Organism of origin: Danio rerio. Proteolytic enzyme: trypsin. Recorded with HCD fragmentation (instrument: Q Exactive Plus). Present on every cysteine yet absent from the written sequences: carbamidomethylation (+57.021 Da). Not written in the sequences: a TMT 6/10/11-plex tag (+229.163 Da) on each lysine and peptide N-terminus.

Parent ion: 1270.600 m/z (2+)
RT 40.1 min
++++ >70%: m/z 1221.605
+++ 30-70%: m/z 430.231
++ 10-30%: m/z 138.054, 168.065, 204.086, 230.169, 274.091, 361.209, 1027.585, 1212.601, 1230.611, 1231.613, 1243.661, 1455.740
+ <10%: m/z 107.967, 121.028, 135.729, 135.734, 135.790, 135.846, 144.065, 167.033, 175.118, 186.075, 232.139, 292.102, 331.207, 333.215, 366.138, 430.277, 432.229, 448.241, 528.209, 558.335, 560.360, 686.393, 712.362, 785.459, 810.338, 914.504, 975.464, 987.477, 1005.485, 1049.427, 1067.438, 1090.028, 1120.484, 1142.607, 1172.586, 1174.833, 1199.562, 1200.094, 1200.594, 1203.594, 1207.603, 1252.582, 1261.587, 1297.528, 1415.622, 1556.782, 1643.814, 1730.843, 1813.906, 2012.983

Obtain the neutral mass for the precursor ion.
2539.185 Da; that is (m/z − 1.00728) times 2.

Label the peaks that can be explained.
y1 = 175.118, y2 = 232.139, y3 = 331.207, y4 = 430.277, y5 = 558.335, y6 = 686.393, y7 = 785.459, y8 = 914.504, y9 = 1027.585, y10 = 1142.607, y11 = 1243.661, y13 = 1455.740, y14 = 1556.782, y15 = 1643.814, y16 = 1730.843, y19 = 2012.983, b1 = 361.209, b2 = 528.209, b5 = 810.338, b10 = 1297.528, b2-H3PO4 = 430.231, b5-H3PO4 = 712.362, b8-H3PO4 = 987.477, b8-H2O = 1067.438, b10-H3PO4 = 1199.562, b12-H3PO4 = 1415.622, a1 = 333.215, parent-H3PO4^2 = 1221.605, parent-H2O^2 = 1261.587, tag ion = 230.169

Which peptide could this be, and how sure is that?
MS[Phospho]PGQSSTPDTDLEVQQVVGR, 99%

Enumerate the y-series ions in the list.
y1, y2, y3, y4, y5, y6, y7, y8, y9, y10, y11, y13, y14, y15, y16 and y19.

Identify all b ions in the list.
b1, b2, b5 and b10.

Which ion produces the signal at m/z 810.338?
Identity of m/z 810.338: b5 - the first 5 residues (MSPGQ), charge 1+.

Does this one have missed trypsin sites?
There are none.